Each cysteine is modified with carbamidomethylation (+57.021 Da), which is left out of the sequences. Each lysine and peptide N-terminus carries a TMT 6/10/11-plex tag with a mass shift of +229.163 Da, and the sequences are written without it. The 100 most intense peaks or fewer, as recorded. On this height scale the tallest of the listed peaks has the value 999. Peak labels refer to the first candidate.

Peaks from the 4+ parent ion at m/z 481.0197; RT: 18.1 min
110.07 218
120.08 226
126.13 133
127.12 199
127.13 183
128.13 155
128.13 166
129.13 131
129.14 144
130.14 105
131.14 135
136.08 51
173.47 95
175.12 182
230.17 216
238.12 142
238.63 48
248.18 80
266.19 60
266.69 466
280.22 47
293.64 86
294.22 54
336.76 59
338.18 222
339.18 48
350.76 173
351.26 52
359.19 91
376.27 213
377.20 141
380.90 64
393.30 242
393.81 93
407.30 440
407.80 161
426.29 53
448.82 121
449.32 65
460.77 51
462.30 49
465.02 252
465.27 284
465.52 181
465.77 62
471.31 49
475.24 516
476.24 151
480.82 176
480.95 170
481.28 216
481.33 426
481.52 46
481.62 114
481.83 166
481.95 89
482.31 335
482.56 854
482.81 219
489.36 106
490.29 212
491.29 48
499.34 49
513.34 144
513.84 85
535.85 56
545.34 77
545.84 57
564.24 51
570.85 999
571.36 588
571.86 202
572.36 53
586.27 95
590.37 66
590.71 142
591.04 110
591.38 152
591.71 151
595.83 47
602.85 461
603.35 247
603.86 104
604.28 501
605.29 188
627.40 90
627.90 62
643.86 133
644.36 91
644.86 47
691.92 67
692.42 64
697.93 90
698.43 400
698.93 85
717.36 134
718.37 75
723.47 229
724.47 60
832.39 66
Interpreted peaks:
175.12,y1+
338.18,y2+
475.24,y3+
238.12,y3++
604.28,y4+
717.36,y5+
359.19,y5++
832.39,y6+
294.22,b1++
350.76,b2++
407.30,b3++
545.34,b5++
602.85,b6++
586.27,y4-H2O+
293.64,y4-H2O++
465.02,precursor-CH4SO++++
110.07,immonium H
136.08,immonium Y
230.17,intact tag
126.13,reporter ion
127.12,reporter ion
127.13,reporter ion
128.13,reporter ion
128.13,reporter ion
129.13,reporter ion
129.14,reporter ion
130.14,reporter ion
131.14,reporter ion
238.63,y3++ isotope
339.18,y2+ isotope
351.26,b2++ isotope
407.80,b3++ isotope
465.27,precursor-CH4SO++++ isotope
465.52,precursor-CH4SO++++ 2nd isotope
465.77,precursor-CH4SO++++ 3rd isotope
476.24,y3+ isotope
545.84,b5++ isotope
603.35,b6++ isotope
603.86,b6++ 2nd isotope
605.29,y4+ isotope
718.37,y5+ isotope
Candidate sequences: {"KLIM[Oxidation]EDIEHYR": "99%"}
Calculated mass: 1920.0545 Da | Error: -2.5 ppm | Intensity explained: 42% | Cleavages seen: 9 of 10 | From protein: Septin-type G domain-containing protein (CTHT_0011000, G0S0R8) | Neutral mass: 1920.050 Da

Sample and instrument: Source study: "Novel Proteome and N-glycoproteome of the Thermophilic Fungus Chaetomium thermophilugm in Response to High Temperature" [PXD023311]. The sample material stems from Thermochaetoides thermophila. Conditions of this sample: strain: CGMCC 3.17990; material: mycelium; medium: CCM medium; time: 3 days growth; temperature: 30, 50 and 55 °C mixed in one TMT set; fraction: 3. Digested with trypsin. Recorded with HCD fragmentation (instrument: Q Exactive Plus).